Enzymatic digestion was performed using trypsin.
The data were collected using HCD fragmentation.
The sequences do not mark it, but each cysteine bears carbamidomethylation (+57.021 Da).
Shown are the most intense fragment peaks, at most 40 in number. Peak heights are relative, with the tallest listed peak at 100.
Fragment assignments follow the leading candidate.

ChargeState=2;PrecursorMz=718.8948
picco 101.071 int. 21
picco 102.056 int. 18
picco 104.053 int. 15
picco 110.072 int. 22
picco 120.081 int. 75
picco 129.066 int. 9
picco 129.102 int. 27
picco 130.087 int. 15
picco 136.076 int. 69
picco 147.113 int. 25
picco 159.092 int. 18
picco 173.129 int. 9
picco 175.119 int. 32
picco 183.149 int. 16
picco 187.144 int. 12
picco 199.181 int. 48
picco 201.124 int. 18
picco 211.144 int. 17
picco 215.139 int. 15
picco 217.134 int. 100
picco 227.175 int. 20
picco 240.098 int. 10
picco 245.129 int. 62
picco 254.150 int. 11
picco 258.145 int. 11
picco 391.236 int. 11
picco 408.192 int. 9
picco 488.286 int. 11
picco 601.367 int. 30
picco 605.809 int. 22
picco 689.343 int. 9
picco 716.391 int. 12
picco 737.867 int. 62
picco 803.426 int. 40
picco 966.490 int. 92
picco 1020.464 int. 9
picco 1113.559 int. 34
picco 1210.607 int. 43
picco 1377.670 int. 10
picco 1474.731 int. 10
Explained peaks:
175.12: y1 +R
488.29: y4 +ALE
601.37: y5 +L
716.39: y6 +D
803.43: y7 +S
966.49: y8 +Y
1113.56: y9 +F
1210.61: y10 +P
605.81: y10++
227.18: b2 +II
199.18: a2
183.15: internal IP-CO
211.14: internal IP
217.13: internal PF-CO
245.13: internal PF
408.19: internal PFY
102.06: imm(E)
120.08: imm(F)
136.08: imm(Y)
Assignment: IIPFYSDLALER, firm, 99%
Modified residues: none; Precursor error: +2.7 ppm; Bonds covered: 8 of 11; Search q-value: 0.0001; Precursor neutral mass: 1435.775 Da; Order not shown by the fragments: A9-E11